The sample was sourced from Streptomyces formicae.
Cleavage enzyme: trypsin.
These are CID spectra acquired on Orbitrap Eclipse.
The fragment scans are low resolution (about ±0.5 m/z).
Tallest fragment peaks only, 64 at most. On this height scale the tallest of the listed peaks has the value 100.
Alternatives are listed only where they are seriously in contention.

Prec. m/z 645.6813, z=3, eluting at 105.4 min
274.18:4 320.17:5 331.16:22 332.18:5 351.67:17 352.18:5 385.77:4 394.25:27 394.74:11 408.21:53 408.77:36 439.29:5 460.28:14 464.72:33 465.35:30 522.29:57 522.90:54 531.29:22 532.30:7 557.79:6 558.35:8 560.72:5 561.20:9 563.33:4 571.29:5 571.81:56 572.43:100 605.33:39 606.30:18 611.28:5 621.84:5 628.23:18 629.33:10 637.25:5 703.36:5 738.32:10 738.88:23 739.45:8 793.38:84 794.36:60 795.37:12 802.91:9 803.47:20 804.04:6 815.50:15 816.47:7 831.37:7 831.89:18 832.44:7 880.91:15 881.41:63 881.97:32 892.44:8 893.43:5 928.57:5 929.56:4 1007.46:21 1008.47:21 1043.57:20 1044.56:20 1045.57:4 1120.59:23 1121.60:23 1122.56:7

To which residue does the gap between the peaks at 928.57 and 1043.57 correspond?
For a gap of 115.00, the match is aspartate (D), with residue mass 115.03.

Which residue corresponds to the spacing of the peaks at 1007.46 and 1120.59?
Difference 113.13, in line with leucine or isoleucine (L/I) (residue mass 113.08).

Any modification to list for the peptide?
Yes. Modification list: a TMTpro tag on the N-terminus.

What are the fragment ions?
y2 at 274.18, y3 at 331.16, y4 at 460.28, y5 at 531.29, y7 at 793.38, y8 at 892.44, y9 at 1007.46, y10 at 1120.59, y10++ at 561.20, b2 at 605.33, b3++ at 351.67, b4 at 815.50, b4++ at 408.21, b5 at 928.57, b6 at 1043.57, b6++ at 522.29, b7++ at 571.81, b10++ at 738.88, b11++ at 802.91, b12++ at 831.89, b13++ at 881.41, y6-H2O at 628.23, y5 M+1 at 532.30, b2 M+1 at 606.30, b4 M+1 at 816.47, y8 M+1 at 893.43

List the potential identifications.
[+304.2071]-WNPILDVFDAEGVR
Confidence: 99%

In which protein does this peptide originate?
Sugar phosphate isomerase/epimerase (J4032_13740, A0ABY3WPM4), residues 162 to 175; the same sequence is also encoded elsewhere (other genes: 1).